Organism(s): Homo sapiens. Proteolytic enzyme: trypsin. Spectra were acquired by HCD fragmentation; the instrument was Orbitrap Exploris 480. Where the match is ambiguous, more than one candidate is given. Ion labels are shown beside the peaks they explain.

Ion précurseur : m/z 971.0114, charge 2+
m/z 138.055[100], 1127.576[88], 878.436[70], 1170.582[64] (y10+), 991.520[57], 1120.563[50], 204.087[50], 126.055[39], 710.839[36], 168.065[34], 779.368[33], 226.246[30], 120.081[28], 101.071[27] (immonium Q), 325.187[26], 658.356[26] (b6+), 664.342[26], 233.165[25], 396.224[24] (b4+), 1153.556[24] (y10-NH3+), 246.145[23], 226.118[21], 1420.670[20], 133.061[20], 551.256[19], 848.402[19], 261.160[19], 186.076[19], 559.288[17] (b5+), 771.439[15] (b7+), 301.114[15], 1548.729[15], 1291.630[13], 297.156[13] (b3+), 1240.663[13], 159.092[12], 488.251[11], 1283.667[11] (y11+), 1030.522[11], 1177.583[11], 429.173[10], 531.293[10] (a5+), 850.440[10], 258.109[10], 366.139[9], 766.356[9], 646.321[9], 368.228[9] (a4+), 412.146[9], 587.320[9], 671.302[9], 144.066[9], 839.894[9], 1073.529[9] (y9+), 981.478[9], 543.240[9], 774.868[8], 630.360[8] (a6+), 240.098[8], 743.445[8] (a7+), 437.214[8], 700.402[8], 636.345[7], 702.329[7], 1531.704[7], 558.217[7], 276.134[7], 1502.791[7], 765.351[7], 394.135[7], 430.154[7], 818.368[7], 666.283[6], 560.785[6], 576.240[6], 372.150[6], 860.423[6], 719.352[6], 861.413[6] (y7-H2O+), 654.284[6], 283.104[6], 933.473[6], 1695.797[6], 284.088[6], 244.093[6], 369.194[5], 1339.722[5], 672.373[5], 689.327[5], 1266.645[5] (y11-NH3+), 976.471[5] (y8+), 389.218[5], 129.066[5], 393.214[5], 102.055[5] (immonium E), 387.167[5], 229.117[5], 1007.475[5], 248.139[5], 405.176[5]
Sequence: APQVYVLPPPAEEMTK(carb)K
ID confidence: 25%
Other possibilities: APQVYVLPPPAEEMTKK(carb) (10%); other (65%)
The doubt is over which residue is modified.
Neutral mass: 1940.008 Da